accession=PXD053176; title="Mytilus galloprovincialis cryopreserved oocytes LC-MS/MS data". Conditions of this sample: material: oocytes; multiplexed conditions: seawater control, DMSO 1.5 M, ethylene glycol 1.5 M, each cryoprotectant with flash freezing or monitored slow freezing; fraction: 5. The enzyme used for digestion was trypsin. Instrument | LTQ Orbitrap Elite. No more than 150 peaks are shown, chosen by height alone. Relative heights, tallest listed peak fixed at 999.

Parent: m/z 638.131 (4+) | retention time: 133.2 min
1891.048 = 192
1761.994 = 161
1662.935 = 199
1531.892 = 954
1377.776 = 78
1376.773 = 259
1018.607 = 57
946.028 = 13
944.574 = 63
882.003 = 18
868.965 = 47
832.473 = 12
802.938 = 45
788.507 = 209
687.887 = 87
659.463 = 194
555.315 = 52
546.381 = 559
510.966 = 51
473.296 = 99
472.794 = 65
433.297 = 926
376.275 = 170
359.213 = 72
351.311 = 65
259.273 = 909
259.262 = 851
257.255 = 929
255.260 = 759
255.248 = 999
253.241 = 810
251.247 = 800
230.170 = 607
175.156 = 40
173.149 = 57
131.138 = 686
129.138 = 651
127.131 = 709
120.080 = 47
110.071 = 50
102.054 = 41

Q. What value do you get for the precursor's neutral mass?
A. Multiplying (m/z − 1.00728) by 4 gives a neutral mass of 2548.495 Da.

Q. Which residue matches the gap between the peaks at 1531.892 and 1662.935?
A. With a residue mass of 131.040, methionine (M) matches the gap of 131.043.

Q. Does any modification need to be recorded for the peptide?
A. Yes - a TMT 6/10/11-plex tag on the N-terminus, a TMT 6/10/11-plex tag on K2, a TMT 6/10/11-plex tag on K5 and a TMT 6/10/11-plex tag on K14.

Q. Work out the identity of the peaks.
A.
376.275  y1
433.297  y2
546.381  y3
659.463  y4
788.507  y5
1018.607  y7
359.213  b1
944.574  b4
472.794  b4^2+
1531.892  b7
1662.935  b8
1761.994  b9
1891.048  b10
946.028  b10^2+
102.054  E immonium
230.170  cleaved tag
127.131  tag reporter
129.138  tag reporter
131.138  tag reporter

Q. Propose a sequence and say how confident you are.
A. (tmt)-EK(tmt)LDK(tmt)DDMVELLGK(tmt) 99%

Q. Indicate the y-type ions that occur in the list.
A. y1, y2, y3, y4, y5 and y7.

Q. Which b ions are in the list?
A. b1, b4, b7, b8, b9 and b10.

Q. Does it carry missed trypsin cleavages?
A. 2 altogether: after K2 and K5.